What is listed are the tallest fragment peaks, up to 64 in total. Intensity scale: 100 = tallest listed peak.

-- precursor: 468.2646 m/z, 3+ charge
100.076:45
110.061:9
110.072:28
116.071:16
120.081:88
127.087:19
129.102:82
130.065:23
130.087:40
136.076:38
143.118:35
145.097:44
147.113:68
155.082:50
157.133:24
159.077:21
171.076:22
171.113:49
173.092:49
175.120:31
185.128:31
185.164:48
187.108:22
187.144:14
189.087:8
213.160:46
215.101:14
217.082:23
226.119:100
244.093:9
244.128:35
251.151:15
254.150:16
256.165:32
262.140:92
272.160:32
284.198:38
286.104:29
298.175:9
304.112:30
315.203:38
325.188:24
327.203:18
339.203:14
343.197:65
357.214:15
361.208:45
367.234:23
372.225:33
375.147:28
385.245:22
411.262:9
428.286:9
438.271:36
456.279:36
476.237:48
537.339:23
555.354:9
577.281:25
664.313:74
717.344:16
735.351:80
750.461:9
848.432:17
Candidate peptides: {"ATAVLVIASTDVDK": "99%"}
Molecular formula: C61H107N15O22 | Mass error: +0.3 ppm | Matched intensity: 75% | Bonds covered: 12 of 13 | Source protein: Eukaryotic translation initiation factor 2A (EIF2A, Q9BY44) | Protein's organism: Homo sapiens | Residues whose order the peaks leave open: A1-T2
Ion assignments: b3-H2O (226.119), y2 (262.140), y1-H2O (129.102), y7 (735.351), y6 (664.313), y1 (147.113), b4 (343.197), b2-H2O (155.082), b2 (173.092), int AV (171.113), y4 (476.237), int VL-CO (185.164), int VL (213.160), y3 (361.208), a2 (145.097), y1-NH3 (130.087), a4 (315.203), int AVL (284.198), b5 (456.279), b5-H2O (438.271), int AV-CO (143.118), b3 (244.128), int TAV (272.160), int IA (185.128), int STD (304.112), int STD-H2O (286.104), y5 (577.281), int IA-CO (157.133), b4-H2O (325.188), int TD (217.082), b6-H2O (537.339), int DV-CO (187.108), int ST-H2O (171.076), int TAVL (385.245), int AS (159.077), y8 (848.432), int TAV-H2O (254.150), y7-H2O (717.344), int DV (215.101), b6 (555.354), a5 (428.286), int ST (189.087)

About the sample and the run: Taxon: Homo sapiens. Experimental condition: strain: HUVEC (primary human umbilical vein endothelial cells); material: endothelial cells; treatment: interleukin 1-beta; extract: nuclear protein fraction; method: label-free DDA, Q Exactive. Enzyme used for proteolysis: trypsin. Precursors were fragmented using HCD.